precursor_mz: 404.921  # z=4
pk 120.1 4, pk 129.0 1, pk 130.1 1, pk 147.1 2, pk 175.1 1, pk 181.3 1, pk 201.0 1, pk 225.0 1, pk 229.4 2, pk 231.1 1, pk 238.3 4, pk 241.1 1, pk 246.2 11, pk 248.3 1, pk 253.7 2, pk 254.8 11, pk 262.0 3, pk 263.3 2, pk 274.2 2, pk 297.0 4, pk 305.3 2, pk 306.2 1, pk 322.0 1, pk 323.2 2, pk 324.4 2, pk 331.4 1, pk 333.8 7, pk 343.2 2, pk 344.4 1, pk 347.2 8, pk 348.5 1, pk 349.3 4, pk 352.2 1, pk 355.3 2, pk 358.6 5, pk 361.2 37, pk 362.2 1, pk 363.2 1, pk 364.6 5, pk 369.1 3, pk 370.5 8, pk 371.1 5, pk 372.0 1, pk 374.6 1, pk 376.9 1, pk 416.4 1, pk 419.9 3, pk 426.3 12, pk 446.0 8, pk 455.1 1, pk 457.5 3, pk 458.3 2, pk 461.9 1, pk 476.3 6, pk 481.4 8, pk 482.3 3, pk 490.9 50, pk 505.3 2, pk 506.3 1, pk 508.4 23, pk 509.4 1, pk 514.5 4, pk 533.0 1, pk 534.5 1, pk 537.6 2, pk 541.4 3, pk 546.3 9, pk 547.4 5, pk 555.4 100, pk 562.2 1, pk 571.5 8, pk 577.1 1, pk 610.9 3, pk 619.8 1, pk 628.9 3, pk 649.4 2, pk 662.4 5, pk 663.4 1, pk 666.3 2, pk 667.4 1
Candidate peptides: {"EGSM(ox)SEDEFIEEAK": "probable, 90%"}
Modified residues: oxidation on M4 | Monoisotopic mass: 1615.6559 Da | Intensity explained: 53% | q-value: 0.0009 | Protein match: Tyrosine-protein kinase (BTK, Q3ZC95) | Location: 434-447 | Organism: Bos taurus
Ion assignments:
* 347.2 = y(3) +EAK
* 476.3 = y(4) +E
* 490.9 = y(8)(2+)
* 555.4 = y(9)(2+) +E
* 274.2 = b(3) +EGS
* 508.4 = b(5) +M(ox)S
* 254.8 = b(5)(2+)
* 546.3 = y(9)-H2O(2+)
* 246.2 = a(3)
* 571.5 = b(10)(2+) or y(5)-H2O
* 120.1 = imm(F)
* 509.4 = b(5) M+1

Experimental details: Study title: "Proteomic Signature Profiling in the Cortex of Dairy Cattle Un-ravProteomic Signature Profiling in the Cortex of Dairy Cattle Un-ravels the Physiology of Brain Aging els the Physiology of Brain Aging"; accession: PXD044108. The sample analysed here came from Bos taurus. Sample conditions: material: brain cortex; health: healthy; treatment: adult (7-12 years). The peptides result from digestion with trypsin. Fragmentation by CID; spectra measured on LTQ Orbitrap. Fragment tolerance: 0.5 m/z.